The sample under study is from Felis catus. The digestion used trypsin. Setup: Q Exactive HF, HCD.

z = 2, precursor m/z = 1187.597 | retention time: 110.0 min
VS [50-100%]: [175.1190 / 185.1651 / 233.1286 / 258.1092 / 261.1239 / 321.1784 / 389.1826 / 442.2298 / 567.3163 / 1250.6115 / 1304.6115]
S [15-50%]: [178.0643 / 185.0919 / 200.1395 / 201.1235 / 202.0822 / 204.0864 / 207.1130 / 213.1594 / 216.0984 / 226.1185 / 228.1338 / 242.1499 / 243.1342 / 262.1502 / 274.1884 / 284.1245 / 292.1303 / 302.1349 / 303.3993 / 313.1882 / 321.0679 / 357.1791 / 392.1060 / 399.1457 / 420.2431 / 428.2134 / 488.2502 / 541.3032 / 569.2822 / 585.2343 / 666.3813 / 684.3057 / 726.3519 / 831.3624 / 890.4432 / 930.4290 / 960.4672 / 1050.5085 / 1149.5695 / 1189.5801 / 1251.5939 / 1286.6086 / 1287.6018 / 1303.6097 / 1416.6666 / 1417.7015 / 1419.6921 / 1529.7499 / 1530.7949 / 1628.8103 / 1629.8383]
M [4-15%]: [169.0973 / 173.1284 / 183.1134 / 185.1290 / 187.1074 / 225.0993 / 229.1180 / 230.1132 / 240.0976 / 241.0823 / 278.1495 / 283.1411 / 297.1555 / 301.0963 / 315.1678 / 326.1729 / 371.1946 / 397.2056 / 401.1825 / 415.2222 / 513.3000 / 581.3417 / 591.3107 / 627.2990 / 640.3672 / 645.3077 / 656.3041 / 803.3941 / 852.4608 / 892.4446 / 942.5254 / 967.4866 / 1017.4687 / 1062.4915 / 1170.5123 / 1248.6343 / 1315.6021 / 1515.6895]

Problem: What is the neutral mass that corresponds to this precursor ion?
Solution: 2373.179 Da, i.e. (m/z − 1.00728) × 2.

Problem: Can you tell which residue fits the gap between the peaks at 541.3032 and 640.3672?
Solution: The gap amounts to 99.0640; the matching residue is valine (V) at residue mass 99.0684.

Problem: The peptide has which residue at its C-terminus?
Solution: Lysine (K)

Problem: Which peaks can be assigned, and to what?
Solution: 321.1784 y3 +SSK, 420.2431 y4 +V, 567.3163 y5 +F, 666.3813 y6 +V, 852.4608 y7 +W, 967.4866 y8 +D, 1250.6115 y11 +PGE, 185.1290 b2 +AI, 313.1882 b3 +Q, 442.2298 b4 +E, 541.3032 b5 +V, 640.3672 b6 +V

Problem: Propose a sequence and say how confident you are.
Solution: AIQEVVADGAGLPGEDWVFVSSK [99%]

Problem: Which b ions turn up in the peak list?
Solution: b2, b3, b4, b5 and b6.